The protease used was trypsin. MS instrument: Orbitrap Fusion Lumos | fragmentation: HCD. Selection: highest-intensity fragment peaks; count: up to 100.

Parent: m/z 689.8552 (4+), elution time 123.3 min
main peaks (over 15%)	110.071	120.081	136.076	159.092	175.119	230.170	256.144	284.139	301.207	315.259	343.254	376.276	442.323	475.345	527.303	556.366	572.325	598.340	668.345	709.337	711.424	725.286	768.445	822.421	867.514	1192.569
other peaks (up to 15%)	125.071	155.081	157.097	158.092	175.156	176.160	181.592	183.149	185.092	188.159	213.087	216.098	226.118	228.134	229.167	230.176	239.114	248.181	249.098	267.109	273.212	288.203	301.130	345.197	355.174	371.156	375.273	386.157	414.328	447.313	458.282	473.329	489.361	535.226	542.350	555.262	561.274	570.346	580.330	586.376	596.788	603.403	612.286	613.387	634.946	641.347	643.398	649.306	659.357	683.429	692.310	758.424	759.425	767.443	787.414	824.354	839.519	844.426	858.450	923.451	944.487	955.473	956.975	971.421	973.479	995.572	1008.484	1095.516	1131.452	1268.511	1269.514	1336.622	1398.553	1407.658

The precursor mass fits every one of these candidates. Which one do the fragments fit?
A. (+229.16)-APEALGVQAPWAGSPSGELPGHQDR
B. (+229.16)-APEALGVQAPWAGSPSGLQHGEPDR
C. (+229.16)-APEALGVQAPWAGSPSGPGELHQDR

Candidate A.

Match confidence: secure
Peak annotations: whole tag = 230.170; b6 = 768.445; y6 = 709.337; b4 = 598.340; y1 = 175.119; H immonium = 110.071; y11 = 1192.569; b1 = 301.207; b7 = 867.514; b5 = 711.424; b3 = 527.303; W immonium = 159.092; y7 = 822.421; y6^2 = 355.174; y13 = 1336.622; y14 = 1407.658; y10 = 1095.516; b8 = 995.572; y9 = 1008.484; internal-PGHQD = 535.226; internal-PSGE = 371.156; y6-NH3 = 692.310; a7 = 839.519; a1 = 273.212; y5 = 612.286; a5 = 683.429; a4 = 570.346; internal-AGS = 216.098; y11^2 = 596.788; y1-NH3 = 158.092; y4 = 555.262; b4-H2O = 580.330